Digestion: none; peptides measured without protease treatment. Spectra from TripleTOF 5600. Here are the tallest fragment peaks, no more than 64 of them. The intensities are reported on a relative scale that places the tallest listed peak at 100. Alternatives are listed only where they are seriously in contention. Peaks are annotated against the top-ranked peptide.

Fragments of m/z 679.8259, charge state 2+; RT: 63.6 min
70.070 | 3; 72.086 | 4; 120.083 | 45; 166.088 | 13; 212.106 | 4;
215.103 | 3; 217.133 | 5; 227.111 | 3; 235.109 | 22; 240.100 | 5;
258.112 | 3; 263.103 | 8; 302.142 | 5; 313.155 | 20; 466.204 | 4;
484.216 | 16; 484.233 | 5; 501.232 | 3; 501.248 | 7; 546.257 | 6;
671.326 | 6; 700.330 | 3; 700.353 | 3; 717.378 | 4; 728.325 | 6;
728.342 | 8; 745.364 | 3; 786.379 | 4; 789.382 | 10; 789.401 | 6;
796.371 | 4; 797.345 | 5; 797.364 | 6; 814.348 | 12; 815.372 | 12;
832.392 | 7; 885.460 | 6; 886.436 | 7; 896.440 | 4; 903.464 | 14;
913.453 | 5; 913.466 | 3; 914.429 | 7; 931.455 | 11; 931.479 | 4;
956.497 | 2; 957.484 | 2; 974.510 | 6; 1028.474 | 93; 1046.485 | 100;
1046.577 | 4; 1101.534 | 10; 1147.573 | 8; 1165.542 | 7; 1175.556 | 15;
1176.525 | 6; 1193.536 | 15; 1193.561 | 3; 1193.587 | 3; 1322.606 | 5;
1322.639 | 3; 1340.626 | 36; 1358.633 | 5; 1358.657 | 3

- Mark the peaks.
  166.088 y1+; 313.155 y2+; 1101.534 y9+; 258.112 b2+; 501.248 b4+; 745.364 b6+; 832.392 b7+; 931.455 b8+; 1046.485 b9+; 1193.561 b10+; 240.100 b2-H2O+; 484.216 b4-NH3+; 728.342 b6-NH3+; 815.372 b7-NH3+; 913.453 b8-H2O+; 914.429 b8-NH3+; 1028.474 b9-H2O+; 1175.556 b10-H2O+; 1176.525 b10-NH3+; 717.378 a6+; 903.464 a8+; 671.326 prec-NH3++; 1358.633 prec+; 215.103 internal-VD; 235.109 internal-FS; 263.103 internal-DF; 546.257 internal-PFSVD; 120.083 immonium F

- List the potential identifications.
  #1 QESRPFSVDFF (0.99)

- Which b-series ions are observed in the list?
  b2, b4, b6, b7, b8, b9 and b10.

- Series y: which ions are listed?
  y1, y2 and y9.

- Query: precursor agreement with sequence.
  m/z (calc) = 679.8224; error = +5.1 ppm.